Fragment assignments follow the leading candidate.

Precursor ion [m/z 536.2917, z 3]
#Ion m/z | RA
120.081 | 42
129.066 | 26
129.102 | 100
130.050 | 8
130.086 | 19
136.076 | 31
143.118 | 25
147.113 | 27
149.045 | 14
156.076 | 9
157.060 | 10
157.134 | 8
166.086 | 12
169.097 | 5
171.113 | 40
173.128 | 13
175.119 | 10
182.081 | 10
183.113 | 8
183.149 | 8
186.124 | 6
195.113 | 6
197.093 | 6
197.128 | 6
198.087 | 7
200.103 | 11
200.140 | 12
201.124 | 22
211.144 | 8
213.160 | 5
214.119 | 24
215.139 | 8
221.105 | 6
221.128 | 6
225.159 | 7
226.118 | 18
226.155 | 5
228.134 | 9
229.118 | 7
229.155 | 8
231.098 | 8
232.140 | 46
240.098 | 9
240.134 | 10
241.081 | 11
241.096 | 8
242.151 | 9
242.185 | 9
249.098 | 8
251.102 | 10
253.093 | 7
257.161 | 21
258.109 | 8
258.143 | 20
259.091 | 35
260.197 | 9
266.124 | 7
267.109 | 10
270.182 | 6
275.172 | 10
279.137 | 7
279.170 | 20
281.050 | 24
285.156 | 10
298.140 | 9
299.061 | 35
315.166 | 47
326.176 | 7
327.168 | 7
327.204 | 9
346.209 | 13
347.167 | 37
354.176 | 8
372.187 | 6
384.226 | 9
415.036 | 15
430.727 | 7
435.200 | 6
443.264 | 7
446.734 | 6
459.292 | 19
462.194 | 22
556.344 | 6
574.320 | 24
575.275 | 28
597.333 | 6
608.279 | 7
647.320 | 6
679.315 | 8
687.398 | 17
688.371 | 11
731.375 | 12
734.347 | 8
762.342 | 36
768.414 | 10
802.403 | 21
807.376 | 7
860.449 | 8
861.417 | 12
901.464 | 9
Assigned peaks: 147.113 [y1] | 275.172 [y2] | 346.209 [y3] | 459.292 [y4] | 574.320 [y5] | 687.398 [y6] | 597.333 [y10++] | 768.414 [y14++] | 129.066 [b2] | 285.156 [b4] | 679.315 [b7] | 807.376 [b8] | 129.102 [y1-H2O] | 130.086 [y1-NH3] | 257.161 [y2-H2O] | 258.143 [y2-NH3]
Peptide call: AGGVEHQQLLDLAQK (prob. 99%)
Modified residues: none
Formula: C69H115N21O23
Mass error: +3.6 ppm
Matched intensity: 23%
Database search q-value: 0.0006
Protein's organism: Mus musculus
Specificity: one end was not made by the enzyme

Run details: The sample originates from Mus musculus. Sample details: material: kidney mitochondrial membranes; genotype: Ndufs4 knockout (-/-); health: Leigh syndrome model; time: age 4-5 weeks. Proteolysis: trypsin. Instrument used: Q Exactive HF. Fragmentation used: HCD.